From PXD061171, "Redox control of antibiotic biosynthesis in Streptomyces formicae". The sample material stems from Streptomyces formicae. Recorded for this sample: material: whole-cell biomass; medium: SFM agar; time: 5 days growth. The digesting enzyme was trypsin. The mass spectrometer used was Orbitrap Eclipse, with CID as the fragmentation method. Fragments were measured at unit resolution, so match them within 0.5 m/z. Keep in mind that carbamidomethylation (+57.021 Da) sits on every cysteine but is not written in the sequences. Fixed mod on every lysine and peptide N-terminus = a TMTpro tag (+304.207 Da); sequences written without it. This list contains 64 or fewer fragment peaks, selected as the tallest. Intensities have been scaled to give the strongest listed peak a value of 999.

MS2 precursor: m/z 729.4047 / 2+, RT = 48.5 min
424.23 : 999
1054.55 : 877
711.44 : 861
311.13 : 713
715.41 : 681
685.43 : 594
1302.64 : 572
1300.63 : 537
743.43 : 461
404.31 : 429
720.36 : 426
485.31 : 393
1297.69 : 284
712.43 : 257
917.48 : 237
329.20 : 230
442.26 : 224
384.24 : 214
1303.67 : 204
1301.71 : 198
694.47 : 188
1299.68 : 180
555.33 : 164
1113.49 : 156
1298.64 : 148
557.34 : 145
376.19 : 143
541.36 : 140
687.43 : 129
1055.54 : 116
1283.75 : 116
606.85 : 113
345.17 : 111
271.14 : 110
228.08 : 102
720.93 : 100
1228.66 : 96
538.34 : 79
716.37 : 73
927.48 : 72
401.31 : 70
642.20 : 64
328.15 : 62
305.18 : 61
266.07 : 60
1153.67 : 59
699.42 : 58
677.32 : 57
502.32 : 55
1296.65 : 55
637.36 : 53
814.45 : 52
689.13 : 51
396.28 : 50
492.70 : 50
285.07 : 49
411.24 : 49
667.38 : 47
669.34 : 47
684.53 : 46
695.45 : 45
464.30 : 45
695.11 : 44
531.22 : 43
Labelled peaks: y2-H2O at 228.08 | y5 2+ at 266.07 | y3-NH3 at 328.15 | y3 at 345.17 | a1 at 376.19 | b1 at 404.31 | b6 2+ at 464.30 | y5 at 531.22 | b2 at 541.36 | b8 2+ at 557.34 | b9 2+ at 606.85 | y7 at 715.41 | y7 M+1 at 716.37 | parent-H2O 2+ at 720.36 | b4 at 743.43 | b5 at 814.45 | y9 at 917.48 | b6 at 927.48 | y10 at 1054.55 | y10 M+1 at 1055.54 | b8 at 1113.49 | b10 at 1283.75
Likeliest peptide: VHSDALGEVAR, probability 99%
Modified residues: only the fixed ones | Elemental formula: C56[13C]7H105N17[15N]2O20 | Monoisotopic mass: 1456.7959 Da | Bonds covered: 8 of 10 | Observed mass: 1456.795 Da | Residues the ladder does not order: S3-D4, G7-E8